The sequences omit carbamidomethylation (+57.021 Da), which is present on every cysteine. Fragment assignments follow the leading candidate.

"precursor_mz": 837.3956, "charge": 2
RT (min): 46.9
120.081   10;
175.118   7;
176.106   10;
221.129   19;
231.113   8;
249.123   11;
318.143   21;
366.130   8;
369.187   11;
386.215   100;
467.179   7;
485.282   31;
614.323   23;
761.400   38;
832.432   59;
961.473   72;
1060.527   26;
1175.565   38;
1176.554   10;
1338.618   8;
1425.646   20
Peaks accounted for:
* 175.118 = y1
* 386.215 = y4
* 485.282 = y5
* 614.323 = y6
* 761.400 = y7
* 832.432 = y8
* 961.473 = y9
* 1060.527 = y10
* 1175.565 = y11
* 1338.618 = y12
* 1425.646 = y13
* 249.123 = b2
* 369.187 = y4-NH3
* 231.113 = b2-H2O
* 318.143 = b3-H2O
* 221.129 = a2
* 366.130 = internal SYD
* 467.179 = internal TSYD
* 120.081 = imm F
Match: FTSYDVEAFEVPGGR
Estimated probability: 0.99
Modified residues: none
Elemental formula: C76H108N18O25
Calculated monoisotopic mass: 1672.7733 Da
Precursor error: +2.0 ppm
Explained intensity: 96%
Bond coverage: 11 of 14
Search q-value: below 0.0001
Source protein: Fe-S cluster assembly protein SufD (RAM_14385, A0A9R0NVL4)
Observed mass: 1672.777 Da
Order not fixed by the main ion series: F1-T2, P12-G14

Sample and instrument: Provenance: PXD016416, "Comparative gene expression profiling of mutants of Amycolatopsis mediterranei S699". The sample was obtained from Amycolatopsis mediterranei S699. Sample conditions: material: cells. Protease for the digest: trypsin. Mass spectrometer used: Q Exactive.